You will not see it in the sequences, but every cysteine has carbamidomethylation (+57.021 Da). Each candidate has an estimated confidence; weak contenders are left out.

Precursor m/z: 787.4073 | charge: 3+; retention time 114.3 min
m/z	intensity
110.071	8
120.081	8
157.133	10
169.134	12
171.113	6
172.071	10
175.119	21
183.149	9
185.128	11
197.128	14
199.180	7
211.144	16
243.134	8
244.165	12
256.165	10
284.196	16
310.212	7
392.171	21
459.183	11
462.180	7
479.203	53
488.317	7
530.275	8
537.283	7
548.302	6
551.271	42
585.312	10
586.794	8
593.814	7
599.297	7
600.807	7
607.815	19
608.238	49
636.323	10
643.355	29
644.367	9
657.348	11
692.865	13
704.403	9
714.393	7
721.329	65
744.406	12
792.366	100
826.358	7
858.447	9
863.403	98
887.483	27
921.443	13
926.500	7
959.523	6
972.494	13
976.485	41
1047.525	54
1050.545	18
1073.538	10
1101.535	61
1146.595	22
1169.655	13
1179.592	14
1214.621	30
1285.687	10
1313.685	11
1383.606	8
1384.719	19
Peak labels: 792.37 y7; 863.40 y8; 721.33 y6; 1101.54 b10; 1047.53 y10; 479.20 y4; 551.27 b10^2; 976.49 y9; 1214.62 b11; 643.36 b5; 1146.60 y11; 392.17 y3; 175.12 y1; 1384.72 b13; 607.82 b11^2; 284.20 internal-LVA; 972.49 b9; 692.87 b13^2; 744.41 b6; 1313.69 b12; 185.13 internal-AL; 657.35 b12^2; 157.13 internal-AL-28; 1073.54 a10; 256.17 internal-ALA; 1285.69 a12; 172.07 internal-GN; 858.45 b8; 243.13 internal-EL; 530.28 b4; 462.18 y4-17; 599.30 b11-17^2; 171.11 internal-VA
Call: MRELITGGNELVALAAIESGCR, probability 99%
Modifications: only the fixed ones; Monoisotopic mass: 2359.1988 Da; Precursor mass error: +0.5 ppm; Share of listed intensity explained: 71%; Bonds covered: 15 of 21; Protein match: 2-oxoglutarate-acceptor oxidoreductase subunit (oorA, A0AAI8MNW6); Measured neutral mass: 2359.200 Da; Stretches of unproven order: M1-L4, I17-E18, G20-C21

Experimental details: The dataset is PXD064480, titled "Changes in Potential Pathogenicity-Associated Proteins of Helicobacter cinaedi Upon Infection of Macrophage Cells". Material from Helicobacter cinaedi CCUG 18818 = ATCC BAA-847 was analysed. Experimental condition: strain: ATCC BAA-847. Protease: trypsin. Instrument = Q Exactive HF.